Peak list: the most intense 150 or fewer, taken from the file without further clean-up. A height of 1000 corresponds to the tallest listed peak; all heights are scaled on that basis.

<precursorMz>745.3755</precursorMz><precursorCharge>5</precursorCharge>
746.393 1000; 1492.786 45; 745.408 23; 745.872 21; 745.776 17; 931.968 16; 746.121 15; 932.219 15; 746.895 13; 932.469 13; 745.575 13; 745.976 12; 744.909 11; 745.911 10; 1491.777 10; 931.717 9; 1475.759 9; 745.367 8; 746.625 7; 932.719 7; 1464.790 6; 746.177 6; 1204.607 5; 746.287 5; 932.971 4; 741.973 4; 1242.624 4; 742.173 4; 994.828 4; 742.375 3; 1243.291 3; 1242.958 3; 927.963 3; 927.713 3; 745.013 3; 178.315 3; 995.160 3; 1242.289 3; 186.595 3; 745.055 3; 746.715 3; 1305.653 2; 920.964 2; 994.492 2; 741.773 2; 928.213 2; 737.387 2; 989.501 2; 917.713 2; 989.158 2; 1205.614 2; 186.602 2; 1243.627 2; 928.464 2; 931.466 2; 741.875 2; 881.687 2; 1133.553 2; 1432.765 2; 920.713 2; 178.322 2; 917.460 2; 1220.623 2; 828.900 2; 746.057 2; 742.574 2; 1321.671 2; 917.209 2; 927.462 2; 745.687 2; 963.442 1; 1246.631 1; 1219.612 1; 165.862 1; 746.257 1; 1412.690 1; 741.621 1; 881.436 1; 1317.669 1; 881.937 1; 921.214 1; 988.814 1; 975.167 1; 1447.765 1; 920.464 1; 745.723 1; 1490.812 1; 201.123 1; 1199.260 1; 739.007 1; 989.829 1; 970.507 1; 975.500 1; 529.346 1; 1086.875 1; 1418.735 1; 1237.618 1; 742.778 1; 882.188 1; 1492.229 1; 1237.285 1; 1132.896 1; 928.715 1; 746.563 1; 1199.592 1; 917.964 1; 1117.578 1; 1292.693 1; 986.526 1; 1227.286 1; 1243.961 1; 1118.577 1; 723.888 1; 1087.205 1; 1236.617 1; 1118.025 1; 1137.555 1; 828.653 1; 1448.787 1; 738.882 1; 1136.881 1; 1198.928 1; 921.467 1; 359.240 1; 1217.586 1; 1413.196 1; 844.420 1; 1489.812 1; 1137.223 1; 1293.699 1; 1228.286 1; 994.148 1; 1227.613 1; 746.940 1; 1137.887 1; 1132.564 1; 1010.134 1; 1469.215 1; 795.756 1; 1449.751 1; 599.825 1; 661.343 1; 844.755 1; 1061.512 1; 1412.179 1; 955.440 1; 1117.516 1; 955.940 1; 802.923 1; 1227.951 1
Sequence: TVVIPIGSNEQHGPTGLLGTDWM(ox)C(cam)PEIIAHHAQK (0.90)
Mods: oxidation on M23 and carbamidomethylation on C24 | Theoretical neutral mass: 3721.8345 Da | Precursor error: +1.8 ppm | Share of listed intensity explained: 2% | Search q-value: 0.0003
Labelled peaks: 741.973 prec-NH3^5, 742.173 prec-NH3^5 isotope, 742.375 prec-NH3^5 2nd isotope, 741.773 prec-H2O^5, 931.466 prec++++, 742.574 prec-NH3^5 3rd isotope, 1412.690 c26++ isotope, 201.123 b2, 1292.693 c12, 986.526 b20++, 723.888 c14++, 1413.196 c26++ 2nd isotope, 1293.699 c12 isotope, 1412.179 c26++, 955.440 y16++, 955.940 y16++ isotope, 802.923 c16++

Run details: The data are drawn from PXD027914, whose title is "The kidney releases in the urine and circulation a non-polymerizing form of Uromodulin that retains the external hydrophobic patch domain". Sample details: organism: Homo sapiens; method: Orbitrap Fusion Lumos, trypsin digest, EThcD. Peptides were generated by digestion with trypsin. Dissociation method: EThcD.